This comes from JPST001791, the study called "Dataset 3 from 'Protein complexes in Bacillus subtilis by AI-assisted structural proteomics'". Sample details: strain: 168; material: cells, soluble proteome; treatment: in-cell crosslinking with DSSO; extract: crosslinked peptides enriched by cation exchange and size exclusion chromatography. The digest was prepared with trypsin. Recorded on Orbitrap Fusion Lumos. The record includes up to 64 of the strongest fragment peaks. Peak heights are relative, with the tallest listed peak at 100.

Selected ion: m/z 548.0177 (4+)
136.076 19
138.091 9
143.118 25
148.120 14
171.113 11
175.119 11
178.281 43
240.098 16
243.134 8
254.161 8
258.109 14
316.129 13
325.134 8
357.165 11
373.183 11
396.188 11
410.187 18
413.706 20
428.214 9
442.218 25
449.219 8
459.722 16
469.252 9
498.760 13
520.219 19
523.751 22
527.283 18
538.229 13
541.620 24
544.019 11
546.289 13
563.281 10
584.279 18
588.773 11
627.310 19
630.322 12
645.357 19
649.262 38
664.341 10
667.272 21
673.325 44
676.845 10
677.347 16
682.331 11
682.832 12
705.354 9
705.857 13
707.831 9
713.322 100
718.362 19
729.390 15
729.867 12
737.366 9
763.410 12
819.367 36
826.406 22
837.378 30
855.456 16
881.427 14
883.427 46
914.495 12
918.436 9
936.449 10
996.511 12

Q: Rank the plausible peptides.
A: RPNTDELGLEQVGIEM[+15.9949]TDR, 0.99

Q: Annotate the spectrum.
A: [(143.12, "LG-CO internal"), (171.11, "LG internal"), (175.12, "y_1"), (240.10, "EQ-H2O internal"), (243.13, "EL internal"), (254.16, "b_2"), (258.11, "EQ internal"), (325.13, "y_5-H2O^2+"), (357.17, "b_6^2+"), (373.18, "y_3-H2O"), (410.19, "y_7-H2O^2+"), (413.71, "b_7^2+"), (428.21, "GLEQ internal"), (442.22, "b_8^2+"), (459.72, "y_8-H2O^2+"), (469.25, "b_4"), (498.76, "b_9^2+"), (520.22, "y_4-H2O"), (523.75, "y_9-H2O^2+"), (538.23, "y_4"), (563.28, "b_10^2+"), (584.28, "b_5"), (627.31, "b_11^2+"), (649.26, "y_5-H2O"), (667.27, "y_5"), (673.33, "y_12-H2O^2+"), (676.85, "b_12^2+"), (677.35, "b_12^2+ iso1"), (682.33, "y_12^2+"), (682.83, "y_12^2+ iso1"), (705.35, "b_13^2+"), (705.86, "b_13^2+ iso1"), (713.32, "b_6"), (729.87, "y_13-H2O^2+"), (819.37, "y_7-H2O"), (826.41, "b_7"), (837.38, "y_7"), (883.43, "b_8"), (918.44, "y_8-H2O"), (936.45, "y_8"), (996.51, "b_9")]

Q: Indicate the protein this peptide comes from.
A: Dihydrolipoyl dehydrogenase (pdhD, P21880), residues 276 to 294.

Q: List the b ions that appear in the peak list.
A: b2, b4, b5, b6, b7, b8, b9, b10, b11, b12 and b13.